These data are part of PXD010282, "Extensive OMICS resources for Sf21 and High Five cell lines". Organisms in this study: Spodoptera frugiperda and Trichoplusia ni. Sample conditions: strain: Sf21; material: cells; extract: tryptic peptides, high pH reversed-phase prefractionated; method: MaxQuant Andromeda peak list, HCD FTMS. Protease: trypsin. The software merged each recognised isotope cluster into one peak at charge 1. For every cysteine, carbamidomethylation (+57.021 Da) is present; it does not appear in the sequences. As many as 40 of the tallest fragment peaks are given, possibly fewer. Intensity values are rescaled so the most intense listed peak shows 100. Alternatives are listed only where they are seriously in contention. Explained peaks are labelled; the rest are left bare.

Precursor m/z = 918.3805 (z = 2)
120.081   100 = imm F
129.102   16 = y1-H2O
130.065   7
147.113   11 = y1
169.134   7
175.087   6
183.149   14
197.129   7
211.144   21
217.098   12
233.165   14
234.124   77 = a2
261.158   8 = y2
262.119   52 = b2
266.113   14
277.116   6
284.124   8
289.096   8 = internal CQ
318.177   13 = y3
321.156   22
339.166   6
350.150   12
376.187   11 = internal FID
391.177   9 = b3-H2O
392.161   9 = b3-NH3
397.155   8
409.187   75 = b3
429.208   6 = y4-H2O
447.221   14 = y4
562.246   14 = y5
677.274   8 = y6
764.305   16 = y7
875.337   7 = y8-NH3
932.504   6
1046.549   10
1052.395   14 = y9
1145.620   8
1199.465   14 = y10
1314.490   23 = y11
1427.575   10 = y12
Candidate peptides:
1) NFFIDFCQSDDEGNK 99%
PTMs: only the fixed ones; Theoretical neutral mass: 1834.7468 Da; Mass error: -0.2 ppm; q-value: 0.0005; Source protein: DNA replication licensing factor MCM7 (LOC118262492, A0A2H1V398); Protein's organism: Spodoptera frugiperda; Measured neutral mass: 1834.746 Da